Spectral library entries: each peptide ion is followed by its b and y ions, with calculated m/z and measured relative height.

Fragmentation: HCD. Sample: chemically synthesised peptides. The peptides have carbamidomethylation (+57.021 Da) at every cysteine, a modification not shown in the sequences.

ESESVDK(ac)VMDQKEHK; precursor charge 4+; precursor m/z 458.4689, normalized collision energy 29
[147.11,27] (y(1))
[217.08,26] (b(2))
[262.14,3] (y(6)^3)
[284.17,21] (y(2))
[335.19,19] (y(5)^2)
[346.12,5] (b(3))
[392.70,18] (y(6)^2)
[395.54,10] (y(9)^3)
[413.21,11] (y(3))
[433.16,12] (b(4))
[433.88,19] (y(10)^3)
[466.91,5] (y(11)^3)
[507.76,100] (y(8)^2)
[532.22,3] (b(5))
[541.31,14] (y(4))
[592.81,51] (y(9)^2)
[647.25,3] (b(6))
[650.32,100] (y(10)^2)
[669.37,19] (y(5))
[743.37,4] (y(12)^2)
[784.39,43] (y(6))
[915.44,31] (y(7))
[916.43,13] (b(8))
[1014.50,9] (y(8))

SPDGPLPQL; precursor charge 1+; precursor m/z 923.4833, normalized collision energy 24
[357.21,40] (y(3))
[454.19,2] (b(5))
[567.28,100] (b(6))
[624.37,16] (y(6))
[664.33,4] (b(7))
[739.40,8] (y(7))
[792.39,23] (b(8))
[836.45,4] (y(8))

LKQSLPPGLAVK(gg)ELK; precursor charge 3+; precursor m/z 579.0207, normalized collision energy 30
[147.11,11] (y(1))
[242.19,10] (b(2))
[260.20,10] (y(2))
[334.21,6] (b(6)^2)
[365.73,4] (y(5)^2)
[370.24,5] (b(3))
[382.74,2] (b(7)^2)
[389.24,6] (y(3))
[401.25,9] (y(6)^2)
[411.25,4] (b(8)^2)
[457.28,9] (b(4))
[457.79,3] (y(7)^2)
[467.79,3] (b(9)^2)
[503.31,4] (b(10)^2)
[534.82,15] (y(9)^2)
[570.36,28] (b(5))
[583.35,100] (y(10)^2)
[631.38,36] (y(4))
[667.41,6] (b(6))
[730.45,36] (y(5))
[738.43,5] (b(13)^2)
[801.48,47] (y(6))
[811.49,4] (y(14)^2)
[821.49,22] (b(8))
[914.57,8] (y(7))
[934.57,8] (b(9))
[971.59,22] (y(8))
[1005.61,8] (b(10))
[1068.64,36] (y(9))
[1165.69,11] (y(10))

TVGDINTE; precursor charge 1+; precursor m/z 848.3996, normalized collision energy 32
[148.06,7] (y(1))
[201.12,64] (b(2))
[249.11,18] (y(2))
[258.14,28] (b(3))
[363.15,14] (y(3))
[373.17,100] (b(4))
[486.26,32] (b(5))
[600.30,11] (b(6))

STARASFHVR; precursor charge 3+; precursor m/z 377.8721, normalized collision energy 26
[175.12,20] (y(1))
[189.09,9] (b(2))
[206.13,21] (y(3)^2)
[274.19,26] (y(2))
[279.66,4] (y(4)^2)
[287.65,2] (b(6)^2)
[323.18,3] (y(5)^2)
[411.25,28] (y(3))
[416.23,3] (b(4))
[429.71,4] (b(8)^2)
[436.75,4] (y(7)^2)
[472.26,100] (y(8)^2)
[487.26,2] (b(5))
[522.79,57] (y(9)^2)
[558.31,6] (y(4))
[574.29,14] (b(6))
[645.35,2] (y(5))
[716.38,3] (y(6))
[721.36,15] (b(7))

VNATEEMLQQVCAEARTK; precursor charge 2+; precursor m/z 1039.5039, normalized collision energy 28
[475.30,50] (y(4))
[604.34,25] (y(5))
[675.38,25] (y(6))
[835.41,100] (y(7))
[888.41,25] (b(8))
[897.43,50] (y(15)^2)
[932.95,50] (y(16)^2)
[934.48,50] (y(8))
[1062.54,100] (y(9))
[1190.59,75] (y(10))
[1303.68,50] (y(11))
[1434.72,25] (y(12))

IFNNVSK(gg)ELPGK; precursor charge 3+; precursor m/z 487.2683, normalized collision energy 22
[147.11,2] (y(1))
[204.13,3] (y(2))
[261.16,16] (b(2))
[301.19,44] (y(3))
[375.20,2] (b(3))
[393.23,7] (y(6)^2)
[414.27,9] (y(4))
[436.75,19] (y(7)^2)
[486.28,5] (y(8)^2)
[489.25,9] (b(4))
[523.77,3] (b(8)^2)
[543.31,22] (y(5))
[580.31,3] (b(9)^2)
[588.31,9] (b(5))
[600.32,74] (y(10)^2)
[657.35,2] (b(11)^2)
[673.86,100] (y(11)^2)
[675.35,2] (b(6))
[785.45,6] (y(6))
[872.48,18] (y(7))
[971.55,3] (y(8))
[1046.53,8] (b(8))
[1085.59,2] (y(9))

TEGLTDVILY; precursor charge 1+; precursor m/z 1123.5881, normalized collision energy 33
[231.10,26] (b(2))
[288.12,69] (b(3))
[295.17,11] (y(2))
[401.20,51] (b(4))
[502.25,22] (b(5))
[617.28,89] (b(6))
[716.35,100] (b(7))
[829.43,43] (b(8))

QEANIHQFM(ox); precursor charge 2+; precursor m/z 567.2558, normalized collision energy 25
[166.05,100] (y(1))
[258.11,38] (b(2))
[313.12,52] (y(2))
[329.15,10] (b(3))
[403.19,9] (y(6)^2)
[411.20,4] (b(7)^2)
[438.71,25] (y(7)^2)
[441.18,22] (y(3))
[443.19,5] (b(4))
[484.73,2] (b(8)^2)
[556.27,4] (b(5))
[578.24,84] (y(4))
[691.32,40] (y(5))
[693.33,14] (b(6))
[805.37,52] (y(6))
[821.39,9] (b(7))
[876.40,83] (y(7))
[968.46,11] (b(8))
[1005.45,15] (y(8))

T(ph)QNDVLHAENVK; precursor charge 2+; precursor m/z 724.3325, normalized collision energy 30
[147.11,42] (y(1))
[246.18,18] (y(2))
[310.08,3] (b(2))
[349.19,3] (y(6)^2)
[360.22,26] (y(3))
[405.73,3] (y(7)^2)
[455.26,4] (y(8)^2)
[489.27,24] (y(4))
[512.77,8] (y(9)^2)
[560.30,61] (y(5))
[569.80,35] (y(10)^2)
[633.83,22] (y(11)^2)
[697.36,100] (y(6))
[810.45,84] (y(7))
[909.52,32] (y(8))
[959.40,2] (b(8))
[1024.54,58] (y(9))
[1138.59,46] (y(10))
[1266.64,6] (y(11))